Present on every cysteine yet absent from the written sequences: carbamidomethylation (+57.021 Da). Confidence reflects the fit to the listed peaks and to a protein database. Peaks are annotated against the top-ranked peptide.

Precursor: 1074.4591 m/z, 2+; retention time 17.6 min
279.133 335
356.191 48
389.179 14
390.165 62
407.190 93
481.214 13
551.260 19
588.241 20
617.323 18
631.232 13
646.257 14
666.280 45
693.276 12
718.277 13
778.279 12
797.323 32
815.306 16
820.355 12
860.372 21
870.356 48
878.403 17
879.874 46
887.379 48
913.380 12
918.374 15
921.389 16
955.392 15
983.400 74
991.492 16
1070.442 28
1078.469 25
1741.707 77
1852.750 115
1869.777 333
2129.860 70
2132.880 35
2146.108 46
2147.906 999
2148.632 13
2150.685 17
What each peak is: 279.133 -> y(2), 356.191 -> internal-NLQ, 389.179 -> y(3)-H2O, 390.165 -> y(3)-NH3, 407.190 -> y(3), 551.260 -> b(6), 666.280 -> b(7), 693.276 -> b(13)^2, 797.323 -> b(8), 860.372 -> y(7)-NH3, 983.400 -> b(9), 1070.442 -> b(10), 1078.469 -> y(9), 1741.707 -> b(16), 1852.750 -> b(17)-NH3, 1869.777 -> b(17), 2147.906 -> precursor
Likeliest peptide: GHVDAADMWSSNNENLQPY, probability 90%
Modifications: none; Formula: C91H130N26O33S; Calculated mass: 2146.9014 Da; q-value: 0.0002; From protein: Sel1 domain protein repeat-containing protein (Amuc_2163, B2UPU2); Stretches of unproven order: G1-A6, S11-N13, E14-L16, P18-Y19

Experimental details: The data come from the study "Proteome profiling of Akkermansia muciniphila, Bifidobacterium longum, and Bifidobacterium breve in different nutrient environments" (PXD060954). The sample originates from Akkermansia muciniphila ATCC BAA-835. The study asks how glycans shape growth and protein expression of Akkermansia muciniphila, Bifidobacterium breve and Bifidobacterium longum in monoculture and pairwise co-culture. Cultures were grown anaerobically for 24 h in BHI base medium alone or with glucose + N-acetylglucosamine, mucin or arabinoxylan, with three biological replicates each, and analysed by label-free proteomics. Experimental condition: strain: ATCC BAA-835; treatment: monoculture; medium: BHI base medium; material: cell pellet; time: 24 h. Digestion protease: trypsin. Mass spectrometer used: timsTOF Pro.